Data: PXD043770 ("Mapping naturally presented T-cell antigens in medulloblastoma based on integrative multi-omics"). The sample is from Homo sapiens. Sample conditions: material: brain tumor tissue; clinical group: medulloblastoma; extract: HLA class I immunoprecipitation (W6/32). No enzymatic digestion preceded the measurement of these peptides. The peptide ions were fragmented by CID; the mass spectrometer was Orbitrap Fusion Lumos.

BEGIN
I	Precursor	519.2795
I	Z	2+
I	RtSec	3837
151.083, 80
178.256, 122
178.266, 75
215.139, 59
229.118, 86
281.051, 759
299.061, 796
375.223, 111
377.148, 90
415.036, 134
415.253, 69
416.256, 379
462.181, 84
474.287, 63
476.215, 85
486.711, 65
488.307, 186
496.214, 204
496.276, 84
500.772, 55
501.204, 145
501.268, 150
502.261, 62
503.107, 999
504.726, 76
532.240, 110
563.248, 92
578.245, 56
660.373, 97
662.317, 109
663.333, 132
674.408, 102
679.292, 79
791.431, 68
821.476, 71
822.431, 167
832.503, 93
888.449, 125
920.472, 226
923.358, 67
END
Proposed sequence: DTFSVIKEV [0.99]
Modifications: none
Elemental formula: C47H76N10O16
Precursor error: +0.4 ppm
Matched intensity: 17%
Backbone bonds with an ion: 6 of 8
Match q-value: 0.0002
Protein: von Willebrand factor A domain-containing protein 5A (VWA5A, O00534)
Residues: 399-407
Observed mass: 1036.544 Da
Ions assigned:
375.223 → y3
488.307 → y4
674.408 → y6
821.476 → y7
663.333 → b6
791.431 → b7
920.472 → b8
229.118 → y2-H2O
532.240 → b5-H2O